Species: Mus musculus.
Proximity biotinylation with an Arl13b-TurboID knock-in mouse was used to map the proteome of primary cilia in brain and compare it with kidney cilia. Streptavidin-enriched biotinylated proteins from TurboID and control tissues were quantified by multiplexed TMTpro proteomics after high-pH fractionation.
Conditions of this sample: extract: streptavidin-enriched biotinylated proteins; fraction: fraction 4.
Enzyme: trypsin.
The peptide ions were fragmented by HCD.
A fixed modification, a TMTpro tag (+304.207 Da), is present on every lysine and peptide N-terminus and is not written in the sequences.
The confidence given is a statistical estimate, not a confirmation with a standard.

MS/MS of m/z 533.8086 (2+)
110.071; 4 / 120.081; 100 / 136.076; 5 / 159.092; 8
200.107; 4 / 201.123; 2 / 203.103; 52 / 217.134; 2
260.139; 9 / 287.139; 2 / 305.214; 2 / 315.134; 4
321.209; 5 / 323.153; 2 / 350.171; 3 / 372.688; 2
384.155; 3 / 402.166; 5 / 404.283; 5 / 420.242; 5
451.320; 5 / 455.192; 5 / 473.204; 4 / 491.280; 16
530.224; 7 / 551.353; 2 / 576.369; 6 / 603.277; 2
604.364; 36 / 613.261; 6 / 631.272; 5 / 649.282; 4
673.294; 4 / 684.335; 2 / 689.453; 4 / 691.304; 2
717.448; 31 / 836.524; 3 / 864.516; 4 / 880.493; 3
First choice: DAILFPS
Posterior probability: 45%
Other contenders: DALLFPS, probability 45%
Neutral mass: 1065.603 Da
Ions assigned (best match): y2 203.103 | y3 350.171 | b1 420.242 | b2 491.280 | b3 604.364 | b4 717.448 | b5 864.516 | a3 576.369 | a4 689.453 | a5 836.524 | imm F 120.081 | intact tag 305.214